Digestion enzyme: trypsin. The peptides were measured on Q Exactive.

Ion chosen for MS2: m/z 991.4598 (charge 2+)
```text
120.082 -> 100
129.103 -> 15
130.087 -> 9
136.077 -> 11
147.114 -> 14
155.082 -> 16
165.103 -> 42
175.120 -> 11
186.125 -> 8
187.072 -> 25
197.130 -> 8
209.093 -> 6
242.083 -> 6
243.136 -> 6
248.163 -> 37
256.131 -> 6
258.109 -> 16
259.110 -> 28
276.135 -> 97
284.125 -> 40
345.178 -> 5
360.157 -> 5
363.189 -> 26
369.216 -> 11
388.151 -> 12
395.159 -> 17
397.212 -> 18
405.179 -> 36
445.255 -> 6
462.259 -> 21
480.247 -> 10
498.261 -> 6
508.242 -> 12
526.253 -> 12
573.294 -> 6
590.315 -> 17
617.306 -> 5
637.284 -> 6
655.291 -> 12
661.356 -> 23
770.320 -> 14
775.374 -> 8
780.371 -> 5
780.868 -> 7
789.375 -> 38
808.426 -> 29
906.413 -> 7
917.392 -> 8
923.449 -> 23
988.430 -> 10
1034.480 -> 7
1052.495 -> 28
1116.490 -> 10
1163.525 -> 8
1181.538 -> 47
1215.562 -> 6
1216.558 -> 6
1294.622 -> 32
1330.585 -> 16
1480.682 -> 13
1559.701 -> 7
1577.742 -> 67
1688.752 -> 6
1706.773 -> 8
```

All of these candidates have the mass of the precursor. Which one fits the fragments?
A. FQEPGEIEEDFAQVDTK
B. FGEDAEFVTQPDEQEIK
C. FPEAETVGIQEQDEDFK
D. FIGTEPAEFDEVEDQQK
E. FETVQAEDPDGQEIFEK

A

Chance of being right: 99%
Identified fragments: {"immonium F": 120.082, "y1-H2O": 129.103, "y1-NH3": 130.087, "y1": 147.114, "int PG": 155.082, "int GE": 187.072, "int EI": 243.136, "y2": 248.163, "int QE": 258.109, "b2-NH3": 259.110, "b2": 276.135, "int EPG": 284.125, "y3-H2O": 345.178, "y3": 363.189, "b3-NH3": 388.151, "int PGEI": 397.212, "b3": 405.179, "y4": 462.259, "int PGEIE": 526.253, "y5-NH3": 573.294, "y5": 590.315, "y6": 661.356, "y14-H2O²⁺": 780.371, "y14-NH3²⁺": 780.868, "y14²⁺": 789.375, "y7": 808.426, "y8": 923.449, "y9-H2O": 1034.480, "y9": 1052.495, "y10-H2O": 1163.525, "y10": 1181.538, "y11": 1294.622, "y13": 1480.682, "y14": 1577.742, "y15": 1706.773}